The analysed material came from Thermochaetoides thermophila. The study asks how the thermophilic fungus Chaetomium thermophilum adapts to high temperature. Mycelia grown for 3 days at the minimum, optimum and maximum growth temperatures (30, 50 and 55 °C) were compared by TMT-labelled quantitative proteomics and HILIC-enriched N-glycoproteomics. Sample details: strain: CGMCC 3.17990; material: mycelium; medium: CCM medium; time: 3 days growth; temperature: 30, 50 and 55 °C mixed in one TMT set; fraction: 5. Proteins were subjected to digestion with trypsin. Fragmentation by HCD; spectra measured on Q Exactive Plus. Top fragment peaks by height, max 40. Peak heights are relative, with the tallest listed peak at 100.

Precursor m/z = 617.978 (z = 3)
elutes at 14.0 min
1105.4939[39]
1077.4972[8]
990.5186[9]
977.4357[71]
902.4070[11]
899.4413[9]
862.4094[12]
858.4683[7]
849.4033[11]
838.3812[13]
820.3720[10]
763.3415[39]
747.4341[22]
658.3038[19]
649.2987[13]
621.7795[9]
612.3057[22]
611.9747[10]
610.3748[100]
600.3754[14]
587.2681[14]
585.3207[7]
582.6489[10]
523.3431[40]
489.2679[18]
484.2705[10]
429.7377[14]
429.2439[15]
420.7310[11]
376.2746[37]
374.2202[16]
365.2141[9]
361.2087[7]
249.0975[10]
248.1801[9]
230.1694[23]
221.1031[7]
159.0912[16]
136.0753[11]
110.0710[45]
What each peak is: y1 +K[+229.1629] (376.2746) | y2 +F (523.3431) | y3 +S (610.3748) | y4 +H (747.4341) | y4^2 (374.2202) | y6 +DQ (990.5186) | b1 +[+229.1629]-M (361.2087) | b2 +Q (489.2679) | b3 +C[+57.0215] (649.2987) | b4 +N (763.3415) | b5 +V (862.4094) | b6 +D (977.4357) | b7 +Q (1105.4939) | b8^2 +H (621.7795) | y4-18^2 (365.2141) | y5-17 (858.4683) | y5-18^2 (429.2439) | y5-17^2 (429.7377) | a7 (1077.4972) | prec-18^3 (611.9747) | prec-17^3 (612.3057) | H immonium (110.0710) | tag ion (230.1694)
Sequence: [+229.1629]-MQC[+57.0215]NVDQHSFK[+229.1629]
P(correct): 0.99
Modifications: a TMT 6/10/11-plex tag on the N-terminus, carbamidomethylation on C3 and a TMT 6/10/11-plex tag on K11
Chemical formula: C73[13C]8H128N20[15N]2O23S2
Matched intensity: 75%
Bonds covered: 10 of 10
From protein: Mannan endo-1,6-alpha-mannosidase (CTHT_0000200, G0RXS3)
Neutral mass: 1850.912 Da
Order not shown by the fragments: none